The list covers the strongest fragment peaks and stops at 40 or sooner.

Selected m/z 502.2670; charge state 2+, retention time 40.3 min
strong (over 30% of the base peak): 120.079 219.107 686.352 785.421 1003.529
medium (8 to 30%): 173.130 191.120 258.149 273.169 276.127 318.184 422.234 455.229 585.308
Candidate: FAVTYFQK - almost certain, 99%
Chemical formula: C50H70N10O12
Monoisotopic mass: 1002.5175 Da
Matched intensity: 79%
Bond coverage: 4 of 7
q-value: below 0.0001
Organism: Mus musculus
Observed mass: 1002.519 Da
Order not fixed by the main ion series: F1-A2, F6-K8
Ion assignments:
ion	m/z
y6	785.421
prec	1003.529
y5	686.352
immonium F	120.079
y4	585.308
a2	191.120
y2-NH3	258.149
y3	422.234
b3	318.184

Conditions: Species: Mus musculus. Sample details: material: kidney. The proteins had been digested by trypsin. Mass spectrometer used: TripleTOF 5600.